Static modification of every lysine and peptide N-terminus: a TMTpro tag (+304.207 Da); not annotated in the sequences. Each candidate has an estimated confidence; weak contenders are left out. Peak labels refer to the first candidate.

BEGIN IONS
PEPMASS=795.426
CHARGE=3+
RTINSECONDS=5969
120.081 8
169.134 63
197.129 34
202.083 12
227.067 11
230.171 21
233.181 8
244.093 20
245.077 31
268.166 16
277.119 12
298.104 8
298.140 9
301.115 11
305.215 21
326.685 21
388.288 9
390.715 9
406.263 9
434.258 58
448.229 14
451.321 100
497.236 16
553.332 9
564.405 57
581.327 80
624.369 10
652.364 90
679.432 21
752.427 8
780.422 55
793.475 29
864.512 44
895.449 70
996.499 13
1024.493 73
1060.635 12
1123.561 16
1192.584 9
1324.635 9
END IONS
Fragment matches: 451.32 y1 | 564.41 y2 | 679.43 y3 | 793.48 y4 | 864.51 y5 | 1060.64 y7 | 434.26 b1 | 581.33 b2 | 652.36 b3 | 780.42 b4 | 895.45 b5 | 1024.49 b6 | 1123.56 b7 | 1324.64 b9 | 1192.58 b8-18 | 406.26 a1 | 553.33 a2 | 624.37 a3 | 752.43 a4 | 996.50 a6 | 169.13 internal PV-28 | 197.13 internal PV | 202.08 internal SN | 227.07 internal DE-18 | 244.09 internal QD | 245.08 internal DE | 268.17 internal PVA | 301.12 internal AND | 497.24 internal PVAND | 120.08 imm. F | 305.22 whole tag
Possible identities:
1. EFAQDEVSNPVANDIK: 99%
Modifications: only the fixed ones
Molecular formula: C92[13C]14H168N22[15N]4O35
Theoretical neutral mass: 2383.2516 Da
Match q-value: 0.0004
Protein: Ubiquitin carboxyl-terminal hydrolase 54 (Usp54, Q6IE24)
Protein positions: 554-569
Measured neutral mass: 2383.256 Da

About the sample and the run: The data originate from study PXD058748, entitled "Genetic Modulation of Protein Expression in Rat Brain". Organism(s): Rattus norvegicus. Recorded for this sample: material: whole brain. Digest: trypsin. The instrument in this experiment was Orbitrap Fusion; ions were fragmented by HCD.